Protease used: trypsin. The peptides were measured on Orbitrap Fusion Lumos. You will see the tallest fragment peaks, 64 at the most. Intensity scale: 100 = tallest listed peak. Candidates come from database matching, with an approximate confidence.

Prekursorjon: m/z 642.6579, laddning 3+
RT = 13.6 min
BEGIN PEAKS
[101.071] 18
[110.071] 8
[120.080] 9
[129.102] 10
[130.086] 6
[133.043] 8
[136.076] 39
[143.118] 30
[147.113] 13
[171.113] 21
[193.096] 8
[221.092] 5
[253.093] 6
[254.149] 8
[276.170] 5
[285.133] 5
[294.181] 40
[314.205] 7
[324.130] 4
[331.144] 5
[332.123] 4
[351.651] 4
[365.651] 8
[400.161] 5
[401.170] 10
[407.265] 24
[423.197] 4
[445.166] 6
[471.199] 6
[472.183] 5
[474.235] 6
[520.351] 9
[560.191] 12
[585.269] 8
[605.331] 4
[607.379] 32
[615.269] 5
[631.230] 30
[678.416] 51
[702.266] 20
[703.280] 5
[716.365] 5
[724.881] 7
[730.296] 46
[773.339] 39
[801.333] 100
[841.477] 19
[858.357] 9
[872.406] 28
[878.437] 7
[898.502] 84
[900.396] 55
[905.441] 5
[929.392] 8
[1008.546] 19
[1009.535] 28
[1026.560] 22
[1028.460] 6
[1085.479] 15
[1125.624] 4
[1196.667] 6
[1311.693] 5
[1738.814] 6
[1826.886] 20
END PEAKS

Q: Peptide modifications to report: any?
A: Yes, it carries carbamidomethylation on C3.

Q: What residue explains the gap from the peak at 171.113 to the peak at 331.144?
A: The gap comes to 160.031. The residue that fits is cysteine (C) with carbamidomethylation, residue mass 160.031.

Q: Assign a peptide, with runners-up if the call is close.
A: VAC(+57.02)FHDAVQGYASLLFK 0.99

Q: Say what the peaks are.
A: 147.113 is y(1), 294.181 is y(2), 407.265 is y(3), 520.351 is y(4), 607.379 is y(5), 678.416 is y(6), 841.477 is y(7), 898.502 is y(8), 1026.560 is y(9), 1125.624 is y(10), 1196.667 is y(11), 1311.693 is y(12), 724.881 is y(13) 2+, 878.437 is y(15) 2+, 1826.886 is y(16), 171.113 is b(2), 331.144 is b(3), 615.269 is b(5), 730.296 is b(6), 365.651 is b(6) 2+, 801.333 is b(7), 401.170 is b(7) 2+, 900.396 is b(8), 1028.460 is b(9), 1085.479 is b(10), 129.102 is y(1)-H2O, 130.086 is y(1)-NH3, 276.170 is y(2)-H2O, 1008.546 is y(9)-H2O, 1009.535 is y(9)-NH3, 716.365 is y(13)-NH3 2+, 1738.814 is y(15)-NH3, 905.441 is y(16)-NH3 2+, 143.118 is a(2), 773.339 is a(7), 872.406 is a(8), 193.096 is GY-CO internal, 221.092 is GY internal, 253.093 is HD internal, 285.133 is FH internal, 314.205 is SLL internal, 324.130 is HDA internal, 400.161 is FHD internal, 423.197 is HDAV internal, 445.166 is C(+57.02)FH internal, 471.199 is FHDA internal, 560.191 is C(+57.02)FHD internal, 101.071 is imm Q, 110.071 is imm H, 120.080 is imm F, 133.043 is imm C(cam), 136.076 is imm Y

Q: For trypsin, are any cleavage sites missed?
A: There are none.

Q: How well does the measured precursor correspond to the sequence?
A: The theoretical value, m/z 642.6575, yields a relative error of +0.7 ppm.

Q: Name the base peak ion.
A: m/z 801.333 is assigned as b(7), that is, the first 7 residues (VACFHDA), charge 1+.